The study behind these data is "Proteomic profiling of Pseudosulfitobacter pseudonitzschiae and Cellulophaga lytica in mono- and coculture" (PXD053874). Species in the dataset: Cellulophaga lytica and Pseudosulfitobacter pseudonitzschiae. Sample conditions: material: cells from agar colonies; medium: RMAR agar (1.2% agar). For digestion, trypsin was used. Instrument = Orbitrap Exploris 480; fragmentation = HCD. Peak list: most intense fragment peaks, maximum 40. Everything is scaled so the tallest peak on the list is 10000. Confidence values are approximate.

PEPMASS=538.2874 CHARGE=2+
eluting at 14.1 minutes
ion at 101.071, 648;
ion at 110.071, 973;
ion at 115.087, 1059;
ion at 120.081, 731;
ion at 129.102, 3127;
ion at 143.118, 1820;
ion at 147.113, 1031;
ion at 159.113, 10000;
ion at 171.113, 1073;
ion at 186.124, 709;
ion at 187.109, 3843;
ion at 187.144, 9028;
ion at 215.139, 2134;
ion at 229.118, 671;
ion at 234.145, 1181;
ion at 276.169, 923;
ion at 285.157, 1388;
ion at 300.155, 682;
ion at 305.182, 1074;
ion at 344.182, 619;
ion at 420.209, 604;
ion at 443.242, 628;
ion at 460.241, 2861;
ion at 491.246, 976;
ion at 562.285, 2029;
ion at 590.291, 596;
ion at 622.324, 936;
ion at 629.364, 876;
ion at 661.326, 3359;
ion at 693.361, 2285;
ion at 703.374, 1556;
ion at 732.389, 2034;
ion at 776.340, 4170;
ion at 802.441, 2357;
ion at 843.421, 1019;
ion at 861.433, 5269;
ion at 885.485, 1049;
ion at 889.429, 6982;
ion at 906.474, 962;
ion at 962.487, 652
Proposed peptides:
1. TIEAVAADGTK (confidence 99%)
PTMs: none
Explained intensity: 35%
Bonds covered: 7 of 10
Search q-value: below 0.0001
Protein: Ig-like domain-containing protein (Celly_1322, F0RHA8)
Location: 436-446
Order not shown by the fragments: T1-I2, A4-V5, G9-T10
Fragment assignments:
ion at 101.071, 648 "unknown";
ion at 110.071, 973 "unknown";
ion at 115.087, 1059 "unknown";
ion at 120.081, 731 "unknown";
ion at 129.102, 3127 "y1-18";
ion at 143.118, 1820 "unknown";
ion at 147.113, 1031 "y1";
ion at 159.113, 10000 "unknown";
ion at 171.113, 1073 "unknown";
ion at 186.124, 709 "unknown";
ion at 187.109, 3843 "unknown";
ion at 187.144, 9028 "a2";
ion at 215.139, 2134 "b2";
ion at 229.118, 671 "unknown";
ion at 234.145, 1181 "unknown";
ion at 276.169, 923 "unknown";
ion at 285.157, 1388 "unknown";
ion at 300.155, 682 "internal EAV";
ion at 305.182, 1074 "y3";
ion at 344.182, 619 "b3";
ion at 420.209, 604 "y4";
ion at 443.242, 628 "unknown";
ion at 460.241, 2861 "unknown";
ion at 491.246, 976 "y5";
ion at 562.285, 2029 "y6";
ion at 590.291, 596 "unknown";
ion at 622.324, 936 "unknown";
ion at 629.364, 876 "unknown";
ion at 661.326, 3359 "unknown";
ion at 693.361, 2285 "unknown";
ion at 703.374, 1556 "unknown";
ion at 732.389, 2034 "y8";
ion at 776.340, 4170 "unknown";
ion at 802.441, 2357 "unknown";
ion at 843.421, 1019 "y9-18";
ion at 861.433, 5269 "y9";
ion at 885.485, 1049 "unknown";
ion at 889.429, 6982 "unknown";
ion at 906.474, 962 "unknown";
ion at 962.487, 652 "unknown"